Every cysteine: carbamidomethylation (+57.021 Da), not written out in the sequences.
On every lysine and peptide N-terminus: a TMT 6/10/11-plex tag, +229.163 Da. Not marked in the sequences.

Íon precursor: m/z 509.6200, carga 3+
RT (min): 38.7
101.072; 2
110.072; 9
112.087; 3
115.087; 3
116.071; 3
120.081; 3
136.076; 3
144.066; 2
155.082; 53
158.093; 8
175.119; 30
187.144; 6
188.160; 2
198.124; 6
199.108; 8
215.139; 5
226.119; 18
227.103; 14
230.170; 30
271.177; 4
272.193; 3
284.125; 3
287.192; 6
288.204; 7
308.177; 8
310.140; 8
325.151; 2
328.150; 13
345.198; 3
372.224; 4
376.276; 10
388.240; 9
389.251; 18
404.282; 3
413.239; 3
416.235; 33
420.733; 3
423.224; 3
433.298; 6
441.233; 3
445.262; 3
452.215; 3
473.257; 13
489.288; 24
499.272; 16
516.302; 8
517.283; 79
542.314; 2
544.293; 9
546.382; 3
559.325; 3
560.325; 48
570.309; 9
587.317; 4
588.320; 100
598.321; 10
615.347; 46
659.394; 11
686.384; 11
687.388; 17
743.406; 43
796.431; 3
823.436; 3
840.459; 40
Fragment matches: 112.09 immonium R-NH3, 155.08 internal PG, 158.09 y1-NH3, 175.12 y1, 187.14 internal TL-CO, 199.11 internal PE-CO, 215.14 internal TL, 226.12 internal PGA, 227.10 internal PE, 230.17 cleaved tag, 271.18 y2-NH3, 287.19 b1, 288.20 y2, 308.18 y5^2+, 310.14 internal PET-H2O, 328.15 internal PET, 372.22 y3-NH3, 388.24 a2, 389.25 y3, 416.24 b2, 420.73 y8^2+, 441.23 internal PETL, 452.22 internal PGAPE, 489.29 a3, 499.27 b3-H2O, 517.28 b3, 560.33 a4, 570.31 b4-H2O, 588.32 b4, 598.32 y5-NH3, 615.35 y5, 659.39 a5, 686.38 y6, 687.39 b5, 743.41 y7, 840.46 y8
Top hit: GETAVPGAPETLR
ID confidence: 99%
PTMs: only the fixed ones
Formula: C63[13C]4H112N17[15N]O22
Precursor error: +5.1 ppm
Matched intensity: 86%
Backbone bonds with an ion: 11 of 12
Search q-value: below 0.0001
Source protein: Glycerol-3-phosphate phosphatase (Pgp, Q8CHP8)
Measured neutral mass: 1525.838 Da
Order taken from the database: P9-E10

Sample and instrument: The origin of the sample is Mus musculus. Sample conditions: material: skeletal muscle. The protein sample was treated with trypsin for digestion. Tandem mass spectra were obtained on Q Exactive HF.